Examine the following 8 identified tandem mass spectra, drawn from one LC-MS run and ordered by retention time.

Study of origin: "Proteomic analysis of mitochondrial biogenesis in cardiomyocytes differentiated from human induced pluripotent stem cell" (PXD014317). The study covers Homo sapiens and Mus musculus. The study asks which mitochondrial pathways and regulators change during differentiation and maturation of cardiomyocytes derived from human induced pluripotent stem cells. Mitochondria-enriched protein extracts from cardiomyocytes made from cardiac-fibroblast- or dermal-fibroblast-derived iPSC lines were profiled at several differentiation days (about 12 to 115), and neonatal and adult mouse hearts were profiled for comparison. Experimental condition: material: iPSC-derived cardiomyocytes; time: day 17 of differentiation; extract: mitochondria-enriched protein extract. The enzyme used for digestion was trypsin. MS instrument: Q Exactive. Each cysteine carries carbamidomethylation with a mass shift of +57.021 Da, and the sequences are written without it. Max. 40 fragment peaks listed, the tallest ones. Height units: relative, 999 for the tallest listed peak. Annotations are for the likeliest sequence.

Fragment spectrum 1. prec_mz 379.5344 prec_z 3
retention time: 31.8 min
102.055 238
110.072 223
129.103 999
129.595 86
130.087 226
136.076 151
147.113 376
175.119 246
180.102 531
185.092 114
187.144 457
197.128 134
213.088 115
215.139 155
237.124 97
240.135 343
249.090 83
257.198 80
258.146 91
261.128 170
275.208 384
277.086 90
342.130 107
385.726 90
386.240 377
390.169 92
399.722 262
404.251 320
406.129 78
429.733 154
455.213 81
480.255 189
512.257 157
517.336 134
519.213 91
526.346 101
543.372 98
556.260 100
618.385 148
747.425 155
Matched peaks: y1-H2O = 129.103, y3-H2O = 386.240, y1 = 147.113, y3 = 404.251, immonium E = 102.055, y1-NH3 = 130.087, y6 = 747.425, y5 = 618.385, y4 = 517.336, b2-CH4SO = 213.088, b5-CH4SO = 556.260, b3 = 390.169, b4 = 519.213, y2-H2O = 258.146, b2 = 277.086, a2 = 249.090, b4-CH4SO = 455.213
Candidates:
- M[Oxidation]ELETIKEK (high)
Formula: C48H85N11O18S
Explained intensity: 46%
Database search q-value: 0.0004

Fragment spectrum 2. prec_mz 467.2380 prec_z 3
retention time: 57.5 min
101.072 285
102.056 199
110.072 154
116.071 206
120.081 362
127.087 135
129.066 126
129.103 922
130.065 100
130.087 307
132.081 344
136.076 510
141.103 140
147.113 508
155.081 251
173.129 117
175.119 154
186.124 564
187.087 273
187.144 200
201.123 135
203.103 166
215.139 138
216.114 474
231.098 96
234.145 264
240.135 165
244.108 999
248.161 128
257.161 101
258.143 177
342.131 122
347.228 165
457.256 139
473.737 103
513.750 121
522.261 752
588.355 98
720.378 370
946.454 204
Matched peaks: b2 = 244.108, y1-H2O = 129.103, y9²⁺ = 522.261, y1 = 147.113, a2 = 216.114, y1-NH3 = 130.087, immonium Q = 101.072, y8 = 946.454, immonium E = 102.056, y2-NH3 = 258.143, y9-NH3²⁺ = 513.750, y8²⁺ = 473.737, y2-H2O = 257.161
Candidates:
- GWIPGNEENKQK (fairly high)
Formula: C61H94N18O20
Explained intensity: 48%
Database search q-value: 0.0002

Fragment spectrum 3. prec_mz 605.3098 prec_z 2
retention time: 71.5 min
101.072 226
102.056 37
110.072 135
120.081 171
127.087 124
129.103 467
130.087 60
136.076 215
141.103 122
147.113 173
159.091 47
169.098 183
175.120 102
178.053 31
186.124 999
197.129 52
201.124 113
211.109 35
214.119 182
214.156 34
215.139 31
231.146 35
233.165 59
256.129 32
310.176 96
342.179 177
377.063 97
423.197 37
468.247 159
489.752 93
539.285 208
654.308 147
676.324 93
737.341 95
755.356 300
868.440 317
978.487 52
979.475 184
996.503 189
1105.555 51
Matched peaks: a2 = 186.124, y1-H2O = 129.103, y8 = 868.440, y7 = 755.356, immonium Q = 101.072, immonium Y = 136.076, y5 = 539.285, y9 = 996.503, y9-NH3 = 979.475, b2 = 214.119, b3 = 342.179, y1 = 147.113, y4 = 468.247, y6 = 654.308, y2 = 310.176, y7-H2O = 737.341, y9-H2O²⁺ = 489.752, y1-NH3 = 130.087, int LT-H2O = 197.129, y9-H2O = 978.487, int LT = 215.139
Candidates:
- NVQLTDAGTYK (high)
Formula: C52H84N14O19
Explained intensity: 74%
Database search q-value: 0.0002

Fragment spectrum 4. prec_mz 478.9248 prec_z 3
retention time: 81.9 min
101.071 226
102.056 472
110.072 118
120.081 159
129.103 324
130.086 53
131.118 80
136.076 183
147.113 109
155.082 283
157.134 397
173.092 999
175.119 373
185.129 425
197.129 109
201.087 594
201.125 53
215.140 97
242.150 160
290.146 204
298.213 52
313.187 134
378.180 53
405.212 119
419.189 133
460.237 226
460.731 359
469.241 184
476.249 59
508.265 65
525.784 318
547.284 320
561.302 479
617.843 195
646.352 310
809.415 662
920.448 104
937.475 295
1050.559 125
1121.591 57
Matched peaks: a2 = 173.092, b2 = 201.087, y10²⁺ = 561.302, a1 = 102.056, y1 = 175.119, y9²⁺ = 525.784, y11²⁺ = 617.843, y9 = 1050.559, immonium H = 110.072, y10 = 1121.591
Candidates:
- EALASHLRSSAHR (fairly high)
Formula: C59H99N23O19
Explained intensity: 39%
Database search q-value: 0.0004

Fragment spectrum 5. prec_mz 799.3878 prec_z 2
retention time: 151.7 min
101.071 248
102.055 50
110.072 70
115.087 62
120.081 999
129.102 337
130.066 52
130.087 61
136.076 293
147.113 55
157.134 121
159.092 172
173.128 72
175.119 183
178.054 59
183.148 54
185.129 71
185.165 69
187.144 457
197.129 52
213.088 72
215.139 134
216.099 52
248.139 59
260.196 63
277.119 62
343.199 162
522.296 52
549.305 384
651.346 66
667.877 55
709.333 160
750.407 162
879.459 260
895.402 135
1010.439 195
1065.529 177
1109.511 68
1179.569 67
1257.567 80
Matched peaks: immonium F = 120.081, y7 = 879.459, y1 = 175.119, y8 = 1065.529, immonium W = 159.092, y6 = 750.407, y9 = 1179.569, y5 = 651.346, a2 = 115.087, y4 = 522.296, immonium E = 102.055
Candidates:
- AAFENWEVEVTFR (high)
Formula: C74H104N18O22
Explained intensity: 37%
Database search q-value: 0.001

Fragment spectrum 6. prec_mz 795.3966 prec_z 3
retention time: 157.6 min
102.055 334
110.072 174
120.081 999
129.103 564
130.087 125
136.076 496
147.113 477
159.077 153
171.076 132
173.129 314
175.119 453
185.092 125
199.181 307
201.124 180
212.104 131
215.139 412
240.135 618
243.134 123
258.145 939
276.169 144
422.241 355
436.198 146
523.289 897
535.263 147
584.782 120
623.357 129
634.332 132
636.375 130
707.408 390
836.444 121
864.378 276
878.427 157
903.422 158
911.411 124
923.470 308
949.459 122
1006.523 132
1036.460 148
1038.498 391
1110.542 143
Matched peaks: immonium F = 120.081, b3 = 258.145, y4 = 523.289, b3-H2O = 240.135, y1-H2O = 129.103, y1 = 147.113, int IT = 215.139, y9 = 1038.498, y6 = 707.408, y3 = 422.241, immonium E = 102.055, int SL-CO = 173.129, y8 = 923.470, int SL = 201.124, b9 = 903.422, int SA = 159.077, y5 = 636.375, y1-NH3 = 130.087, y7 = 836.444
Candidates:
- GSLLGCSIDITSAADSEAITFQK (fairly high)
Formula: C101H166N26O38S
Explained intensity: 67%
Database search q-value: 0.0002

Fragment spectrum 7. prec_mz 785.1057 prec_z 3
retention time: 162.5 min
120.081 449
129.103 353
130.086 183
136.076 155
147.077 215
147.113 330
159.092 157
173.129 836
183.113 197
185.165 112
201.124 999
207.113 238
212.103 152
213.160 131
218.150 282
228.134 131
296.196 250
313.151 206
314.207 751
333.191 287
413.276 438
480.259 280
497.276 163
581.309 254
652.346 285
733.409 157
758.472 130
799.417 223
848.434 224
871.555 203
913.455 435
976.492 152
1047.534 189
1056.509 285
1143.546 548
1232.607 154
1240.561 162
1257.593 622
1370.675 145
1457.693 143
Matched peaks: b2 = 201.124, a2 = 173.129, b3 = 314.207, b4 = 413.276, y1-H2O = 129.103, y1 = 147.113, y2 = 218.150, b3-H2O = 296.196, y8 = 848.434, int PNT = 313.151, b2-H2O = 183.113, y10 = 1047.534, y1-NH3 = 130.086, int PNTLA = 497.276, y7 = 733.409, y12 = 1232.607, int PN = 212.103, y9 = 976.492, int LV = 213.160, int LV-CO = 185.165
Candidates:
- SLLVIPNTLAVNAAQDSTDLVAK (fairly high)
Formula: C103H177N27O35
Explained intensity: 54%
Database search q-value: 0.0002

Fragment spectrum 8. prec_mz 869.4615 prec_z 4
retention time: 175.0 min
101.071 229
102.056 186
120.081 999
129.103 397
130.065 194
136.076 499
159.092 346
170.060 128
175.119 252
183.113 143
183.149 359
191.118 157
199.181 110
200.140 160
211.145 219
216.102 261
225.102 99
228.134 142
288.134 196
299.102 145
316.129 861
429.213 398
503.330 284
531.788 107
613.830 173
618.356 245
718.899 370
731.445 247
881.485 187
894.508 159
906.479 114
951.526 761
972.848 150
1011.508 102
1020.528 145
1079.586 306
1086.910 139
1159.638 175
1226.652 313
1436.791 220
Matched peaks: immonium F = 120.081, b2 = 316.129, y8 = 951.526, immonium Y = 136.076, b3 = 429.213, y12²⁺ = 718.899, int PI-CO = 183.149, immonium W = 159.092, y10 = 1226.652, y9 = 1079.586, y4 = 503.330, y1 = 175.119, y6 = 731.445, y5 = 618.356, immonium Q = 101.071, y12 = 1436.791, int PI = 211.145, a2 = 288.134, immonium E = 102.056, y10²⁺ = 613.830, y3-NH3²⁺ = 200.140, y7 = 894.508, int IN = 228.134, y9-NH3²⁺ = 531.788, b17-NH3²⁺ = 1011.508
Candidates:
- WELLQQM[Oxidation]NVGTRPINLEPIFQGYIDSLKR (fairly high)
Formula: C157H248N42O45S
Explained intensity: 76%
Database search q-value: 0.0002